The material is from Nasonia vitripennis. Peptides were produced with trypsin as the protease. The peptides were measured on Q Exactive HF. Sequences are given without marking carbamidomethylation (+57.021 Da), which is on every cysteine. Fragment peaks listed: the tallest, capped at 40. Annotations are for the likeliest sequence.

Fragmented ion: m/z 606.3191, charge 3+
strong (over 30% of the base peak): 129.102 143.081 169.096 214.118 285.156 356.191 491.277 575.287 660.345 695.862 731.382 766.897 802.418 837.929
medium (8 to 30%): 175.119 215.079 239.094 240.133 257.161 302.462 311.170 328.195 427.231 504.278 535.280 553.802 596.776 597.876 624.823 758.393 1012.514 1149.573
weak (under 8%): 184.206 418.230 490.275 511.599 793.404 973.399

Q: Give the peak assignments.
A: y1-H2O at 129.102; b2 at 143.081; b3 at 214.118; a4 at 257.161; b4 at 285.156; a5 at 328.195; b5 at 356.191; b6 at 427.231; y5 at 504.278; y17+++ at 535.280; y11++ at 575.287; y12++ at 624.823; y13++ at 660.345; y14++ at 695.862; y15++ at 731.382; y16-NH3++ at 758.393; y16++ at 766.897; y17-H2O++ at 793.404; y17++ at 802.418; y18++ at 837.929; y10 at 1012.514; y11 at 1149.573

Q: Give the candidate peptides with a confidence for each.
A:
#1 AAAAAAAAVHSAHNVGGKDK - 99%